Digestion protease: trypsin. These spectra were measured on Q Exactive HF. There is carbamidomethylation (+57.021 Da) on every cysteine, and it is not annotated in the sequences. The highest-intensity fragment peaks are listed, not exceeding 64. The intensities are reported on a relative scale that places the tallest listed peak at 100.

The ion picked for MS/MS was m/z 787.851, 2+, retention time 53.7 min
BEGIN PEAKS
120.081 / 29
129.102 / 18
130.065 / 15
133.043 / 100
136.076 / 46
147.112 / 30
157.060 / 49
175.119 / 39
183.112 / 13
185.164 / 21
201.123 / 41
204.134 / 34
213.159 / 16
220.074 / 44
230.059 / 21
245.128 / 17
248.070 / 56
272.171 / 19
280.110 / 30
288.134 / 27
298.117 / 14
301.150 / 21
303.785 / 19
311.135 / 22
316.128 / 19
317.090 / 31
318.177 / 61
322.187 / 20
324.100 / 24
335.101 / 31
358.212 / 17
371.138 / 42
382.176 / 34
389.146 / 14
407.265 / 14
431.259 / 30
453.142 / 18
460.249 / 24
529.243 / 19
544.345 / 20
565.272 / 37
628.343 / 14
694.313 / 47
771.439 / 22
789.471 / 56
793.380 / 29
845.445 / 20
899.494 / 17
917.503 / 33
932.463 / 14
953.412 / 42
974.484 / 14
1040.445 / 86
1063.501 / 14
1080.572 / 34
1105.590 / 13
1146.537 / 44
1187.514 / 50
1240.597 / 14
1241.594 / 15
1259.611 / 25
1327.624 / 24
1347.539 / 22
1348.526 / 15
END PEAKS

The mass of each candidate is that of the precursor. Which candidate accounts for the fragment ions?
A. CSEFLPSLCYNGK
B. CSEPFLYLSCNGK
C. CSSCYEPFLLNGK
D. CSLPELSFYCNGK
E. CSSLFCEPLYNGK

C = CSSCYEPFLLNGK.

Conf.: 0.99
Assigned peaks:
120.081: Imm-F
129.102: y(1)-H2O
133.043: a(1)
136.076: Imm-Y
147.112: y(1)
204.134: y(2)
220.074: a(2)
230.059: b(2)-H2O
248.070: b(2)
301.150: y(3)-NH3
317.090: b(3)-H2O
318.177: y(3)
335.101: b(3)
358.212: int(PFL)
431.259: y(4)
453.142: int(CYE)
544.345: y(5)
771.439: y(7)-NH3
899.494: y(8)-H2O
917.503: y(8)
1080.572: y(9)
1240.597: y(10)
1241.594: y(10) isotope
1327.624: y(11)